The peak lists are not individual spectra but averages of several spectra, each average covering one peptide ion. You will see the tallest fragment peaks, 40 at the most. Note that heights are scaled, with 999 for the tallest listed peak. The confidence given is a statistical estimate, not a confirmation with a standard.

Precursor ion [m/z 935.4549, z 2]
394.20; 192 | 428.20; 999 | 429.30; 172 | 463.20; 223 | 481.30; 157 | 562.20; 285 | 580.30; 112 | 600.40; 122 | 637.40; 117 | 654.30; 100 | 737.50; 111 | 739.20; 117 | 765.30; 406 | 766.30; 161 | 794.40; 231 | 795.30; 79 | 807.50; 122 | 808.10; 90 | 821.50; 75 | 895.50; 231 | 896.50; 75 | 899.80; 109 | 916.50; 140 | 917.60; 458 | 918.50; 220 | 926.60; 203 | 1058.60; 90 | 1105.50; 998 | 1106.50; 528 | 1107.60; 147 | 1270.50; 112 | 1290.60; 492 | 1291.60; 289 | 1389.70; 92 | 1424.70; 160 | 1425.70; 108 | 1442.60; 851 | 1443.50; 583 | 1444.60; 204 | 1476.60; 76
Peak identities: 428.20 is y4 | 600.40 is y6 | 737.50 is y7 | 794.40 is y8 | 895.50 is y9 | 1105.50 is y11 | 1290.60 is y13 | 1389.70 is y14 | 1476.60 is y15 | 739.20 is y15^2+ | 807.50 is y16^2+ | 394.20 is b3 | 481.30 is b4 | 580.30 is b5 | 637.40 is b6 | 765.30 is b7 | 1270.50 is b12 | 1442.60 is b14 | 463.20 is b4-H2O | 562.20 is b5-H2O | 1058.60 is b10-H2O | 1424.70 is b14-H2O | 926.60 is precursor-H2O^2+ | 429.30 is y4 isotope | 766.30 is b7 isotope | 795.30 is y8 isotope | 896.50 is y9 isotope | 1106.50 is y11 isotope | 1291.60 is y13 isotope | 1443.50 is b14 isotope
Peptide candidates:
1. C[+39.9949]LHSVGQPLTGHGDPVGR - 99%

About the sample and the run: Derived from Rattus norvegicus. The experiment used CID for fragmentation. Fragment masses are of low resolution, good to about 0.5 m/z.